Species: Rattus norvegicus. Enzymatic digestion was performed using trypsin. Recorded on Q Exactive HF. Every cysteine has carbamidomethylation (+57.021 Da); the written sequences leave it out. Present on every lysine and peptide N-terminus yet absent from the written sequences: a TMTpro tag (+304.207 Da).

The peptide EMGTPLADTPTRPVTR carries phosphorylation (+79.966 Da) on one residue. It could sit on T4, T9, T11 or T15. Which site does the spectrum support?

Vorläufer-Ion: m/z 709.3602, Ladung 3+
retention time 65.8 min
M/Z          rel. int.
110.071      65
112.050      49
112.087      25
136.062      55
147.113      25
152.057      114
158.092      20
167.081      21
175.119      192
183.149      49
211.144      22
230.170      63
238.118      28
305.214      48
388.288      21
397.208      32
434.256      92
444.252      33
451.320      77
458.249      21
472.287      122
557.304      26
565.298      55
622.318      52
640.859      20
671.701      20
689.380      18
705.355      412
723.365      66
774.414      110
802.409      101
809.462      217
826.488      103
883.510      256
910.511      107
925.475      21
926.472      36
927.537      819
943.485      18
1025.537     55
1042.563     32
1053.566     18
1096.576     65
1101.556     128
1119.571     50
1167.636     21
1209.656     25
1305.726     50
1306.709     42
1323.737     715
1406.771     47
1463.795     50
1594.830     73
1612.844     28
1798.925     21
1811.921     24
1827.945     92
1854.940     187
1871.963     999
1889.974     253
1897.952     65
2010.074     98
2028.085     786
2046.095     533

The site of modification is T4; the peptide is EMGT[Phospho]PLADTPTRPVTR. The signal assigned to y8 at 927.537, y9 at 1042.563 and y12 at 1323.737 is compatible with T4 and not with T9. Compatible with y7 at 826.488, y8 at 927.537 and y12 at 1323.737: T4. Not compatible: T11. There is a fit between y4 at 472.287, y8 at 927.537 and y12 at 1323.737 and T4, and none between y4 at 472.287, y8 at 927.537 and y12 at 1323.737 and T15.

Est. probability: 99%
What each peak is:
112.087 immonium R-NH3
158.092 y1-NH3
175.119 y1
183.149 int PL-CO
211.144 int PL
305.214 tag ion
397.208 int PLAD
434.256 b1
472.287 y4
557.304 y10^2+
565.298 b2
622.318 b3
705.355 b4-H3PO4
802.409 b5-H3PO4
809.462 y7-NH3
826.488 y7
910.511 y8-NH3
927.537 y8
1025.537 y9-NH3
1042.563 y9
1096.576 y10-NH3
1101.556 b8-H3PO4
1209.656 y11-NH3
1305.726 y12-H2O
1306.709 y12-NH3
1323.737 y12
1406.771 y13-H3PO4
1463.795 y14-H3PO4
1594.830 y15-H3PO4